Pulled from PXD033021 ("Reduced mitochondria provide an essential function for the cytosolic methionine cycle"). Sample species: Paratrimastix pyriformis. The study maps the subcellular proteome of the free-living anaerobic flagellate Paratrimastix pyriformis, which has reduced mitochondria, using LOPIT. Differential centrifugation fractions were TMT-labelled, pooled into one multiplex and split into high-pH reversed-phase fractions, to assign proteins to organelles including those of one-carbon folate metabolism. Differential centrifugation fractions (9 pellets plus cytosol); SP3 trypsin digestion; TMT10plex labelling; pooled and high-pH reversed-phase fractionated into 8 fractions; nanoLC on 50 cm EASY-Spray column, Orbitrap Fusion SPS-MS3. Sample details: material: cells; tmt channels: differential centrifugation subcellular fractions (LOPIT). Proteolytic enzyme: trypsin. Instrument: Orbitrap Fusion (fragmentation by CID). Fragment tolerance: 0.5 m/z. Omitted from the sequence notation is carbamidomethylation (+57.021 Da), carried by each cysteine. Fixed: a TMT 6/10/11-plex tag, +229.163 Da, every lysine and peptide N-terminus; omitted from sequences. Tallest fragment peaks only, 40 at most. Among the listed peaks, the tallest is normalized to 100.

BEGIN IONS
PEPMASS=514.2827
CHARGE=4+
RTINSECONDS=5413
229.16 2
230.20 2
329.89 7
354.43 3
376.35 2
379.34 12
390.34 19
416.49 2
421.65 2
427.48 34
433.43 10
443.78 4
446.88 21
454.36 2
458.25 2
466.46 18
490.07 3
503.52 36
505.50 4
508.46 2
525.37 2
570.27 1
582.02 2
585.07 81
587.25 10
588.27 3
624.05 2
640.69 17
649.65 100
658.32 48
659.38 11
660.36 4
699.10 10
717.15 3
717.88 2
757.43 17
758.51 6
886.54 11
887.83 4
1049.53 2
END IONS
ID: VEEAVEYLNAHGHK - confident
Error: +0.9 ppm | Share of listed intensity explained: 88% | Bond coverage: 9 of 13 | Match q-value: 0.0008 | Observed mass: 2053.102 Da | Specificity: one end was not made by the enzyme | Order taken from the database: V1-E2, N9-A10, H11-H13
Assigned peaks: y_1 at 376.35, y_4++ at 354.43, y_6++ at 446.88, y_7++ at 503.52, y_8++ at 585.07, y_9++ at 649.65, y_9+++ at 433.43, y_10++ at 699.10, y_10+++ at 466.46, y_11+++ at 490.07, b_2 at 458.25, b_3 at 587.25, b_4 at 658.32, b_5 at 757.43, b_5++ at 379.34, b_6 at 886.54, b_7 at 1049.53, b_7++ at 525.37, y_9-H2O+++ at 427.48, y_9-H2O++ or y_9-NH3++ at 640.69, b_3 13C at 588.27, b_4 13C at 659.38, b_5 13C at 758.51